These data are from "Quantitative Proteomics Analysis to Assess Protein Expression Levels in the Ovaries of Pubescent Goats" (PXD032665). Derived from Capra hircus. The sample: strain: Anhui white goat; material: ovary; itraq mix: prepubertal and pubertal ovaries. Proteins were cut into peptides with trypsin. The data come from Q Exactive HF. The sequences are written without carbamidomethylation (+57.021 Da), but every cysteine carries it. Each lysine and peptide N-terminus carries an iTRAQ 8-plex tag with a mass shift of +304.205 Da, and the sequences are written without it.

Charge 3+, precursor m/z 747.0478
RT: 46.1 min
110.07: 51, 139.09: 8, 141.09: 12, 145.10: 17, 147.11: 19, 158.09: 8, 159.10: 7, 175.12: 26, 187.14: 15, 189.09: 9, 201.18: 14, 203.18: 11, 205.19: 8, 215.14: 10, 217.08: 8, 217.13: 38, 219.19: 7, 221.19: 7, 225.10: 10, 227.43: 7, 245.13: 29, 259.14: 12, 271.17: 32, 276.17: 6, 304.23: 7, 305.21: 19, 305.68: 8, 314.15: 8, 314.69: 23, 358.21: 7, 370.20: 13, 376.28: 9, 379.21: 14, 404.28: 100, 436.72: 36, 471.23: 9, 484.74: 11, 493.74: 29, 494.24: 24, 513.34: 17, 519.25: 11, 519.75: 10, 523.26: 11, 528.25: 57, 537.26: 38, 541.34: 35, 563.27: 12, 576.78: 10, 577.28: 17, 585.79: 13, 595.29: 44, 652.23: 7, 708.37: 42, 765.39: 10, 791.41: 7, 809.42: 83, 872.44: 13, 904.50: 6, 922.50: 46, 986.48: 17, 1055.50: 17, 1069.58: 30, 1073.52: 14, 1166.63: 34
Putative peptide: VHSEN(deam)NSPFLTITSMTR
How sure: confident, 99%
Calculated monoisotopic mass: 2238.1257 Da
Mass error: -1.9 ppm
Backbone bonds with an ion: 15 of 16
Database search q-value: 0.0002
Neutral mass: 2238.122 Da
Stretches of unproven order: S14-M15
Peak annotations:
404.28: b1
809.42: y7
528.25: b7-H2O^2
110.07: imm H
922.50: y8
595.29: y5
708.37: y6
537.26: b7^2
217.13: internal PF-CO
436.72: b5^2
541.34: b2
1166.63: y10
271.17: b2^2
1069.58: y9
493.74: b6^2
245.13: internal PF
175.12: y1
494.24: y4
314.69: b3^2
577.28: y5-H2O
1055.50: b7-H2O
513.34: a2
986.48: b6
187.14: internal LT-CO
1073.52: b7
379.21: b4^2
872.44: b5
370.20: b4-H2O^2
585.79: b8^2
259.14: y2-NH3
484.74: b6-H2O^2
215.14: internal LT
225.10: internal HS
576.78: b8-H2O^2
376.28: a1
189.09: internal TS
158.09: y1-NH3
217.08: internal SE
791.41: y7-H2O
358.21: internal PFL
276.17: y2